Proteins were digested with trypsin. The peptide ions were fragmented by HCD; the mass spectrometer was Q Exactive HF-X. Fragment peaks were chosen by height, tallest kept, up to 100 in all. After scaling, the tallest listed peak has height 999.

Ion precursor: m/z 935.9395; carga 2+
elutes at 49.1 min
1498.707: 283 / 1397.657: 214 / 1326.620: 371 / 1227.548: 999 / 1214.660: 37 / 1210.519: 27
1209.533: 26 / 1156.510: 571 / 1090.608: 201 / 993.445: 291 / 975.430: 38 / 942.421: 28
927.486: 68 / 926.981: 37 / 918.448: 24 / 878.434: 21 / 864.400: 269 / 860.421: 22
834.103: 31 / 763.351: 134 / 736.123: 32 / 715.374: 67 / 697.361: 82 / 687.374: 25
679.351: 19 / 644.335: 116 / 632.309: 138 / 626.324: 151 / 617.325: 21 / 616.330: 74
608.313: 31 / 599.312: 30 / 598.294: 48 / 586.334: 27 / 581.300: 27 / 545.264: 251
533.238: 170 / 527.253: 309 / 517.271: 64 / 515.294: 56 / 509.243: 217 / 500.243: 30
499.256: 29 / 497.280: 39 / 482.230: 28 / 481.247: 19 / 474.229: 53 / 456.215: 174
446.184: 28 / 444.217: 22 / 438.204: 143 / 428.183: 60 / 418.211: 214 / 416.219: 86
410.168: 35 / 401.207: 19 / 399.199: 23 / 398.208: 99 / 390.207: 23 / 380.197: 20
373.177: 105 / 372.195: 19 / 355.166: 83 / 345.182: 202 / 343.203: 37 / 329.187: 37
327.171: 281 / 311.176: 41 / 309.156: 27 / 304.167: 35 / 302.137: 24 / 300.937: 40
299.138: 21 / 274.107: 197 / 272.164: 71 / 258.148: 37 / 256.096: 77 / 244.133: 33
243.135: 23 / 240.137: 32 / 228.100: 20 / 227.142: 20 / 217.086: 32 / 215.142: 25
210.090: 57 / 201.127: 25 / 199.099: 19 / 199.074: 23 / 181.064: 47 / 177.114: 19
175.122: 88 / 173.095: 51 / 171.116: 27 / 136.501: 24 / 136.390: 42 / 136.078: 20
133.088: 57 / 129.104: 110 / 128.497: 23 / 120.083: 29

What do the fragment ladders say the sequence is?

The precursor has m/z 935.9395 and charge 2+, which gives a neutral mass of 1869.864 Da.

We read the y series from the C-terminus, starting from water plus a proton (19.018):
y1 175.122: +156.104 = R
y2 304.167: +129.045 = E
y3 418.211: +114.044 = N
y4 533.238: +115.027 = D
y5 632.309: +99.071 = V
y6 763.351: +131.042 = M
y7 864.400: +101.049 = T
y8 993.445: +129.045 = E
y9 1156.510: +163.065 = Y
y10 1227.548: +71.038 = A
y11 1326.620: +99.072 = V
y12 1397.657: +71.037 = A
y13 1498.707: +101.050 = T
Mass difference, last y ion to MH+: 372.16 = tentatively W + W

b ions in order from the N-terminus, measured from a proton (1.007):
b2 217.086: +216.079 = a gap consistent with D + T, or E + S
b3 274.107: +57.021 = G
b4 373.177: +99.070 = V
b5 474.229: +101.052 = T
b6 545.264: +71.035 = A
b7 644.335: +99.071 = V
b8 715.374: +71.039 = A
b9 878.434: +163.060 = Y

Reading, N- to C-terminus: [gap 216.079]GVTAVAYETMVDNER (unresolved stretches are given as masses).

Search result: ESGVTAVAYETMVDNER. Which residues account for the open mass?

- ES: calculated 216.075, observed 216.079
Its calculated mass is 1869.841 Da, and the precursor gives 1869.864.

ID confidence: 0.99
What each peak is:
m/z 136.078: imm. Y
m/z 171.116: internal AV
m/z 173.095: internal TA
m/z 175.122: y1
m/z 199.074: b2-H2O
m/z 201.127: internal VT
m/z 217.086: b2
m/z 240.137: internal GVT-H2O
m/z 244.133: internal SGV
m/z 256.096: b3-H2O
m/z 258.148: internal GVT
m/z 272.164: internal VTA
m/z 274.107: b3
m/z 304.167: y2
m/z 329.187: internal GVTA
m/z 343.203: internal TAVA
m/z 345.182: a4
m/z 355.166: b4-H2O
m/z 373.177: b4
m/z 418.211: y3
m/z 456.215: b5-H2O
m/z 474.229: b5
m/z 517.271: a6
m/z 527.253: b6-H2O
m/z 533.238: y4
m/z 545.264: b6
m/z 626.324: b7-H2O
m/z 632.309: y5
m/z 644.335: b7
m/z 687.374: a8
m/z 697.361: b8-H2O
m/z 715.374: b8
m/z 763.351: y6
m/z 860.421: b9-H2O
m/z 864.400: y7
m/z 878.434: b9
m/z 975.430: y8-H2O
m/z 993.445: y8
m/z 1156.510: y9
m/z 1209.533: y10-H2O
m/z 1210.519: y10-NH3
m/z 1227.548: y10
m/z 1326.620: y11
m/z 1397.657: y12
m/z 1498.707: y13